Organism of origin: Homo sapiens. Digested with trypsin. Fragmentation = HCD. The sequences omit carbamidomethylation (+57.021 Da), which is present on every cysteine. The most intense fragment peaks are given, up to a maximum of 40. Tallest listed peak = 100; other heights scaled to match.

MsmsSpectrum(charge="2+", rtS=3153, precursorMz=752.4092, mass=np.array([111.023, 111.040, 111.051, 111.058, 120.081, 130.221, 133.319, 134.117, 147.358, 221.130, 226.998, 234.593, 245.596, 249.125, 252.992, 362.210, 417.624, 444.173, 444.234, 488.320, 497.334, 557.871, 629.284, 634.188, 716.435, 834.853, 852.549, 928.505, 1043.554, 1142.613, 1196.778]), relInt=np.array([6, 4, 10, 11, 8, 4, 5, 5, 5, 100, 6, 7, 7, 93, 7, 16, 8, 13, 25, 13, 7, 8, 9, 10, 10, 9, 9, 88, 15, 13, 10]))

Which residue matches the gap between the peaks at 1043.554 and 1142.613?
The distance between the peaks is 99.059, which fits the residue mass of valine (V), 99.068.

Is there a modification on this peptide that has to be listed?
Yes, the peptide bears deamidation on N7.

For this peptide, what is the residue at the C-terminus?
Arginine (R).

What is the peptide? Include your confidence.
TFLVDPN(+0.98)LDLSIR
Estimated confidence: 99%
Also possible: none in contention

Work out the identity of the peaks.
| m/z | ion |
|---|---|
| 120.081 | F immonium |
| 221.130 | a2 |
| 249.125 | b2 |
| 362.210 | b3 |
| 488.320 | y4 |
| 716.435 | y6 |
| 1043.554 | y9 |
| 1142.613 | y10 |

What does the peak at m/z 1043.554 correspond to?
At m/z 1043.554 the ion is y9, which denotes the last 9 residues (DPNLDLSIR), charge 1+.

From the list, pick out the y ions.
y4, y6, y9 and y10.

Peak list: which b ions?
b2 and b3.

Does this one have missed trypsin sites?
No site was missed.